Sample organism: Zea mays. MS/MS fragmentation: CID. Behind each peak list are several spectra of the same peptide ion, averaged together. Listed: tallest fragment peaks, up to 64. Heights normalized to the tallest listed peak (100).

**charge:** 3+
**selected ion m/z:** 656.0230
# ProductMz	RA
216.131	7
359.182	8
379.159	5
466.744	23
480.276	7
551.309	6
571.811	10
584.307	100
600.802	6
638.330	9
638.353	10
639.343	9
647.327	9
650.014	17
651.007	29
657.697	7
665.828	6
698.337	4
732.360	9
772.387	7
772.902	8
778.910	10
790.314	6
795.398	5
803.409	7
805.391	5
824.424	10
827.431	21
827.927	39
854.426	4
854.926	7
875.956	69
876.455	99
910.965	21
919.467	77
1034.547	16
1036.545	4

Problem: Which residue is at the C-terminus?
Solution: Lysine, K.

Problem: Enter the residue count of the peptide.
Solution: The peptide is 18 residues long.

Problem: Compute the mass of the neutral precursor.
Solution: The calculation (m/z − 1.00728) × 3 returns 1965.047 Da.

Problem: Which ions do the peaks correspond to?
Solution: 480.276 (y4), 551.309 (y5 +A), 638.353 (y6 +S), 824.424 (y7 +W), 1034.547 (y9 +PL), 778.910 (y14²⁺), 827.431 (y15²⁺ +P), 875.956 (y16²⁺ +P), 584.307 (y16³⁺), 919.467 (y17²⁺ +S), 216.131 (b2 +KS), 466.744 (b9²⁺), 571.811 (b11²⁺ +PL), 772.387 (b15²⁺), 910.965 (y17-NH3²⁺), 650.014 (prec-H2O³⁺), 379.159 (internal SAGY), 827.927 (y15²⁺ iso1), 876.455 (y16²⁺ iso1)

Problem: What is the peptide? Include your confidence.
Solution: KSPPPRPGDPLWSAGYLK
Conf.: almost certain, 99%
Alternative assignments: none